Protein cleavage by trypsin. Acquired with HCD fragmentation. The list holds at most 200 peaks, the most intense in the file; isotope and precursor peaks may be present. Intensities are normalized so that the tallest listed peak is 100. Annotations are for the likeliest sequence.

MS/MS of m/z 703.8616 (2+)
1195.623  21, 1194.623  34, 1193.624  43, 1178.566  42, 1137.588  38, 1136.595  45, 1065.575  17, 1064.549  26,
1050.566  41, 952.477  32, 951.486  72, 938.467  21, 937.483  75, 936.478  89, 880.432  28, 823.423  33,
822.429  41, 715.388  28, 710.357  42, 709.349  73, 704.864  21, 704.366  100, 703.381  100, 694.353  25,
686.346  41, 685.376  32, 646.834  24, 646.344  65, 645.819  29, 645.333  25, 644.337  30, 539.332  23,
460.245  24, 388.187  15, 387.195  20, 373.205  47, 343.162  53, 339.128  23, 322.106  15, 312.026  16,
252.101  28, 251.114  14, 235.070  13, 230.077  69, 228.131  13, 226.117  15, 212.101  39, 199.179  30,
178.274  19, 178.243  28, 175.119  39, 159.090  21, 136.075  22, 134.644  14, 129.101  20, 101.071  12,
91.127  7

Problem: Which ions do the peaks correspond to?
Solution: 373.21 -> y3 +PEK, 460.25 -> y4 +S, 880.43 -> y8, 951.49 -> y9 +A, 1064.55 -> y10 +I, 646.34 -> y12^2 +NL, 230.08 -> b2 +DN, 343.16 -> b3 +L, 129.10 -> y1-18, 136.08 -> imm. Y

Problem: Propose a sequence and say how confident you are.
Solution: DNLIASGYLSPEK (prob. 0.99)

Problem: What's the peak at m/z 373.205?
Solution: That peak, m/z 373.205, is y3: the last 3 residues (PEK), charge 1+.